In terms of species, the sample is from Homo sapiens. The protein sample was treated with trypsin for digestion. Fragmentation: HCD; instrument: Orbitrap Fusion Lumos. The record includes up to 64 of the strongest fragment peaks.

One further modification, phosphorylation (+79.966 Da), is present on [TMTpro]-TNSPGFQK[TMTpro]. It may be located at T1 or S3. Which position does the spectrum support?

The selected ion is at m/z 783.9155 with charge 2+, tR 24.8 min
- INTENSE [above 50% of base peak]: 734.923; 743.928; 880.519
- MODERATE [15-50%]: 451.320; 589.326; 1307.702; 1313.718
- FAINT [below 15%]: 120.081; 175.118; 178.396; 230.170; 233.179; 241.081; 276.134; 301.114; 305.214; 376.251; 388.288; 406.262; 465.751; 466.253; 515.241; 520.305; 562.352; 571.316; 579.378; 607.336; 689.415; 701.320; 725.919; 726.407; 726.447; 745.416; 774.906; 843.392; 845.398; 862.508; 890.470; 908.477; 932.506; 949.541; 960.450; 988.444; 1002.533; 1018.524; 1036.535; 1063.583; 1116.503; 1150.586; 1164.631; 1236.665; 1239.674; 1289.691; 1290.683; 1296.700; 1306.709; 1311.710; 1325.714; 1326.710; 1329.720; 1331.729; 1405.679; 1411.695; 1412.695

Checked against b(1) at 406.262 and b(2) at 520.305: S3 fits, no fit for T1. The modification is located at S3, i.e. [TMTpro]-TNS[Phospho]PGFQK[TMTpro].

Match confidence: high, 99%
What each peak is: 120.081: F immonium | 276.134: int. FQ | 305.214: tag ion | 406.262: b(1) | 451.320: y(1) | 520.305: b(2) | 562.352: y(2)-NH3 | 579.378: y(2) | 589.326: b(3)-H3PO4 | 726.447: y(3) | 734.923: p-H3PO4^2 | 774.906: p-H2O^2 | 880.519: y(5) | 890.470: b(6)-H3PO4 | 949.541: y(6)-H3PO4 | 960.450: a(6) | 988.444: b(6) | 1018.524: b(7)-H3PO4 | 1063.583: y(7)-H3PO4 | 1116.503: b(7)